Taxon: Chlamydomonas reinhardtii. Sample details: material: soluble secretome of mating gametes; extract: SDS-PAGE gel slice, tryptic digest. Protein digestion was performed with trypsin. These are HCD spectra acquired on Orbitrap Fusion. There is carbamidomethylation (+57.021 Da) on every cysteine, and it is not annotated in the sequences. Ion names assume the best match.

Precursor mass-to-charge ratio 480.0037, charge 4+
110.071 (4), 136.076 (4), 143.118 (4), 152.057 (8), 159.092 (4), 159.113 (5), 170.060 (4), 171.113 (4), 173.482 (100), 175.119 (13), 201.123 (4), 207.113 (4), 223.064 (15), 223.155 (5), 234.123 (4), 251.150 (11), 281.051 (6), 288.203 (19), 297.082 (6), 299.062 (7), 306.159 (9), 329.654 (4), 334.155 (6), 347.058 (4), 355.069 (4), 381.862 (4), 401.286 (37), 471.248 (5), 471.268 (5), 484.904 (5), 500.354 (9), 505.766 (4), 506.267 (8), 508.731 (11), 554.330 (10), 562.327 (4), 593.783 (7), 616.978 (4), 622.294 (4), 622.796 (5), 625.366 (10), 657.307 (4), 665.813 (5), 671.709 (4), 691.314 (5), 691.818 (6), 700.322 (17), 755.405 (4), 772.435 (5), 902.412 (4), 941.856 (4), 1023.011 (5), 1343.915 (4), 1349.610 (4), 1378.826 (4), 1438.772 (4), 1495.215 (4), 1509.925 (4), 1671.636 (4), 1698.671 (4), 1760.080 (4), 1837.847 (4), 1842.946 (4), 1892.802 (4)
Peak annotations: y1 175.12, y2 288.20, y3 401.29, y4 500.35, b2 251.15, b8 902.41, b10++ 508.73, b12++ 593.78, b13++ 622.29, b14++ 665.81, b15-H2O++ 700.32, a2 223.16, H immonium 110.07, b13++ 13C 622.80
Match: LHDGDQVHGGLGGSSVLLR
ID confidence: 99%
Chemical formula: C81H133N27O27 | Error: -0.4 ppm | Intensity explained: 30% | Cleavages seen: 10 of 18 | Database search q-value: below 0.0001 | Species: Chlamydomonas reinhardtii | Measured neutral mass: 1915.986 Da